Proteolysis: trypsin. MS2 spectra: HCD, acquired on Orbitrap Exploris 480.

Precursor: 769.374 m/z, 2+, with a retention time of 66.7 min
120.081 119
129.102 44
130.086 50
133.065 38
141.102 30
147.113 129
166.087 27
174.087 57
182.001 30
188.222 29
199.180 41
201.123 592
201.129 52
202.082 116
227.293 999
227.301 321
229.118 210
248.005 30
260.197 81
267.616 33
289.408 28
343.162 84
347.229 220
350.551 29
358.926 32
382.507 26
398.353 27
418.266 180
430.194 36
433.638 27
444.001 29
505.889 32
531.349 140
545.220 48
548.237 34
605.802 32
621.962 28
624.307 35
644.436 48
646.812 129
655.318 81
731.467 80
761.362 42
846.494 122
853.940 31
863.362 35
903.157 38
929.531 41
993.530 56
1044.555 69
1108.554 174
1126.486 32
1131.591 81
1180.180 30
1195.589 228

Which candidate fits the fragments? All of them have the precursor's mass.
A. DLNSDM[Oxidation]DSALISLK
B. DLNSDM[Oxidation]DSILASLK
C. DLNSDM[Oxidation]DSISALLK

Candidate B, DLNSDM[Oxidation]DSILASLK. In terms of matched b and y ions, the counts are 14 for A, 16 for B and 14 for C.

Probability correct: 99%
Annotation: 201.123 -> a2, 1195.589 -> y11, 347.229 -> y3, 229.118 -> b2, 418.266 -> y4, 1108.554 -> y10, 531.349 -> y5, 147.113 -> y1, 646.812 -> y12-17(2+), 846.494 -> y8, 202.082 -> internal NS, 343.162 -> b3, 1131.591 -> y11-64, 260.197 -> y2, 655.318 -> y12(2+), 731.467 -> y7, 1044.555 -> y10-64, 174.087 -> internal NS-28, 993.530 -> y9, 130.086 -> y1-17, 545.220 -> b5, 644.436 -> y6, 129.102 -> y1-18, 929.531 -> y9-64, 430.194 -> b4